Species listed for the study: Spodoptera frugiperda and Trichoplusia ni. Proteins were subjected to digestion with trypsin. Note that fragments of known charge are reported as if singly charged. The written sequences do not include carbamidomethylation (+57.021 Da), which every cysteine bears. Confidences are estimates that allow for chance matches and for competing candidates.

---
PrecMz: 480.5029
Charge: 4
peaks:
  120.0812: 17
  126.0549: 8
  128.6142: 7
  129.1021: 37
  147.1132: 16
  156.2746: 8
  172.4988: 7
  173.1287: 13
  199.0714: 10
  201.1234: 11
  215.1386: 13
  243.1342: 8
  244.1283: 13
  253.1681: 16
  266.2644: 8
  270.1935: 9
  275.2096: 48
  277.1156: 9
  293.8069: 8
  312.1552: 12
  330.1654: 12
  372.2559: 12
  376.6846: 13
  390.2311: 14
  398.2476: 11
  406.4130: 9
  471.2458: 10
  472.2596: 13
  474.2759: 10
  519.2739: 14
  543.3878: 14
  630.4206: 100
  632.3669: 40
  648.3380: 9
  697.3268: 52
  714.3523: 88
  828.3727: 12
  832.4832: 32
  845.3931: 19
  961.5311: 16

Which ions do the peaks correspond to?
714.3523: b6, 697.3268: b6-NH3, 275.2096: y2, 632.3669: y5, 129.1021: y1-H2O, 832.4832: y7, 845.3931: b7, 961.5311: y8, 253.1681: b2-NH3, 147.1132: y1, 390.2311: y3, 519.2739: y4, 215.1386: internal IE-CO, 244.1283: internal DK, 472.2596: y8-H2O++, 173.1287: internal SL-CO, 828.3727: b7-NH3, 312.1552: internal IES-H2O, 330.1654: internal IES, 398.2476: b3, 201.1234: internal SL, 471.2458: internal LLED, 270.1935: b2, 243.1342: internal IE

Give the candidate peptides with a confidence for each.
LRQSNDMIESLLEDKK (firm, 99%)

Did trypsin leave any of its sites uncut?
2 skipped, after R2 and K15.

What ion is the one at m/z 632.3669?
What appears at m/z 632.3669 is y5, namely the last 5 residues (LEDKK), charge 1+.

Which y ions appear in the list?
y1, y2, y3, y4, y5, y7 and y8.

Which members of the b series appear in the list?
b2, b3, b6 and b7.